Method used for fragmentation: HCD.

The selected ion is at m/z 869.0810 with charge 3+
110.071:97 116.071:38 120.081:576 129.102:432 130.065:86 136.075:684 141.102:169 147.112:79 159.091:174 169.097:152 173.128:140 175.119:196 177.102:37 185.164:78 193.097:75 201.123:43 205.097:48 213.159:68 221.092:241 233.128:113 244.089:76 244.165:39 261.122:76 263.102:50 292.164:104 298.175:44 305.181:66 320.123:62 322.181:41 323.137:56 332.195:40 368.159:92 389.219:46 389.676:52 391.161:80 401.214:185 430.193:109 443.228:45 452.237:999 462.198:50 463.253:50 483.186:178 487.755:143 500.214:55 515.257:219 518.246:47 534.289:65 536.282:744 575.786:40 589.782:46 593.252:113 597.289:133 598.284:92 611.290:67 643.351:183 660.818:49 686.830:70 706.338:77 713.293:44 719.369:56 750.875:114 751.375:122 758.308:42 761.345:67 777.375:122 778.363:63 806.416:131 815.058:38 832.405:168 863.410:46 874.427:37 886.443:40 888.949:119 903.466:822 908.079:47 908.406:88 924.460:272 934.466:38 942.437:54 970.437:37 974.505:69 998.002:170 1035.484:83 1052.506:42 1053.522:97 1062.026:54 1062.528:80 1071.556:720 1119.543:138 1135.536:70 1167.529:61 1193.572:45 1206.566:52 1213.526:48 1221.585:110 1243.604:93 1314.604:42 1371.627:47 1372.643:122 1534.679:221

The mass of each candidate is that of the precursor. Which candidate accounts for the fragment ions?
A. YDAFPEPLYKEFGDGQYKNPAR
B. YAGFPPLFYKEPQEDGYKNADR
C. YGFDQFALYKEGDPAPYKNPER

C: YGFDQFALYKEGDPAPYKNPER.

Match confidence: 0.99
Identified fragments: [(175.119, "y_1"), (401.214, "y_3"), (515.257, "y_4"), (643.351, "y_5"), (322.181, "y_5 2+"), (806.416, "y_6"), (903.466, "y_7"), (452.237, "y_7 2+"), (974.505, "y_8"), (487.755, "y_8 2+"), (1071.556, "y_9"), (536.282, "y_9 2+"), (1243.604, "y_11"), (1372.643, "y_12"), (686.830, "y_12 2+"), (750.875, "y_13 2+"), (832.405, "y_14 2+"), (888.949, "y_15 2+"), (924.460, "y_16 2+"), (998.002, "y_17 2+"), (1062.026, "y_18 2+"), (1119.543, "y_19 2+"), (1221.585, "y_21 2+"), (221.092, "b_2"), (368.159, "b_3"), (483.186, "b_4"), (758.308, "b_6"), (942.437, "b_8"), (1534.679, "b_13"), (886.443, "y_7-NH3"), (443.228, "y_7-H2O 2+"), (1053.522, "y_18-NH3 2+"), (193.097, "a_2"), (863.410, "precursor-NH3 3+"), (141.102, "PA-CO internal"), (169.097, "PA internal"), (177.102, "GF-CO internal"), (205.097, "GF internal"), (233.128, "PY-CO internal"), (261.122, "PY internal"), (263.102, "FD internal"), (292.164, "YK internal"), (320.123, "GFD internal"), (332.195, "FAL internal"), (389.219, "PYK internal"), (391.161, "FDQ internal"), (430.193, "KEGD internal"), (462.198, "DQFA internal"), (534.289, "LYKE internal"), (120.081, "imm(F)"), (136.075, "imm(Y)"), (751.375, "y_13 2+ iso1"), (1062.528, "y_18 2+ iso1")]